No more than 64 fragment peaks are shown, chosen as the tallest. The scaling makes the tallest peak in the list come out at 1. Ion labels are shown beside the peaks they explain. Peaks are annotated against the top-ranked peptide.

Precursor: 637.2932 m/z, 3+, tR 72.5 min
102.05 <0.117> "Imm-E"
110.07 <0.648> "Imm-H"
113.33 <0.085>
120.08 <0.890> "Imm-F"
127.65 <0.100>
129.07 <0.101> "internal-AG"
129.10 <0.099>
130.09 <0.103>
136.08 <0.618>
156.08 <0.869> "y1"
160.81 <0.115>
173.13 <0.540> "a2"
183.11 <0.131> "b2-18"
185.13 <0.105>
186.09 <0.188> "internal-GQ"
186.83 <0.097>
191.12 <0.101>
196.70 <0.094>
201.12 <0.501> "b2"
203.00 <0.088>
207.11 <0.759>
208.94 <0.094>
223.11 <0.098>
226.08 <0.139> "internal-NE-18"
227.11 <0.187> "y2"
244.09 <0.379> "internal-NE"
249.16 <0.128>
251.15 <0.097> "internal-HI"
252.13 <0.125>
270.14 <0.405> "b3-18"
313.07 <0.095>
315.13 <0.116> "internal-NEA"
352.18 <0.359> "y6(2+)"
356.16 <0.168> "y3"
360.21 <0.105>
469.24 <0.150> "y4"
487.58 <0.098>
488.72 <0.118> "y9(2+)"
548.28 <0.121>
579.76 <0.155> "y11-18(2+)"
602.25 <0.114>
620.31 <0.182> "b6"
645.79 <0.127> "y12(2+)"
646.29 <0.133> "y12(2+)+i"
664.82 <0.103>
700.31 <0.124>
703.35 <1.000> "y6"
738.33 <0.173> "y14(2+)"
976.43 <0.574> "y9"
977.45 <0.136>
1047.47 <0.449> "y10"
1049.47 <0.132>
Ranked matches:
* ISSFGQNEAGSEPHIEAH [99%]
Mods: none
Elemental formula: C81H120N24O30
Theoretical neutral mass: 1908.8602 Da
Precursor error: -1.3 ppm
From protein: AT-rich interactive domain-containing protein 4A (ARID4A, P29374)
Protein's organism: Homo sapiens
Residues whose order the peaks leave open: I1-S2, S3-F4, G5-Q6, N7-E8, G10-E12, P13-H14

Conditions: Sample species: Homo sapiens. Spectra were acquired by HCD fragmentation.